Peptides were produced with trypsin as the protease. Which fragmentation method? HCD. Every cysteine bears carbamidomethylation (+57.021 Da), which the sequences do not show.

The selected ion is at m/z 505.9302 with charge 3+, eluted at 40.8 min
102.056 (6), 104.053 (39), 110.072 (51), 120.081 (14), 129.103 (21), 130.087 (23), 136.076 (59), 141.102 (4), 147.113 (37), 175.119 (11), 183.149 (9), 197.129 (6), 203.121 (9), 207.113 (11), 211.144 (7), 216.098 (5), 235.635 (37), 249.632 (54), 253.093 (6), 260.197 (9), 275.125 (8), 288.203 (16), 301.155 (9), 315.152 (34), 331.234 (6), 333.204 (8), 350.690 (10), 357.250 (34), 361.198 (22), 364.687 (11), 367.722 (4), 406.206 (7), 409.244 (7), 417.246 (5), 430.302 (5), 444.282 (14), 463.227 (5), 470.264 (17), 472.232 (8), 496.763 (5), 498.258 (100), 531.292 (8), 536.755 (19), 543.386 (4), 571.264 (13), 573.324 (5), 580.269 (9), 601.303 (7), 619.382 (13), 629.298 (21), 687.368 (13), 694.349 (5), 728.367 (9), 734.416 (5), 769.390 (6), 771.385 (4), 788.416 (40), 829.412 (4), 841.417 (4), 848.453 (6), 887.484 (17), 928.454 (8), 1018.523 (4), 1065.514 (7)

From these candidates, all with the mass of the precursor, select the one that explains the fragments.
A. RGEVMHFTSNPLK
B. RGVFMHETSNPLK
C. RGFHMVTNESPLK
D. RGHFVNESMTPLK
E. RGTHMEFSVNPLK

The answer is C, RGFHMVTNESPLK. Matched b and y ions stand at 4 for A, 7 for B, 20 for C, 7 for D and 5 for E.

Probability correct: 0.99
Peak labels: b4 (498.258), b4²⁺ (249.632), imm(H) (110.072), y7 (788.416), imm(M) (104.053), y1 (147.113), y3 (357.250), b5²⁺ (315.152), y1-NH3 (130.087), b3 (361.198), y1-H2O (129.103), b5 (629.298), b9²⁺ (536.755), y8 (887.484), a4 (470.264), imm(F) (120.081), y4 (444.282), b10-H2O²⁺ (571.264), y6 (687.368), b6²⁺ (364.687), int. PL-CO (183.149), b6 (728.367), b10²⁺ (580.269), y2 (260.197), b8²⁺ (472.232), a3 (333.204), a5 (601.303), b7-H2O²⁺ (406.206), int. PL (211.144), imm(E) (102.056), y5 (573.324), int. TN (216.098), b8-H2O²⁺ (463.227), b7 (829.412), y7-NH3 (771.385), y9 (1018.523)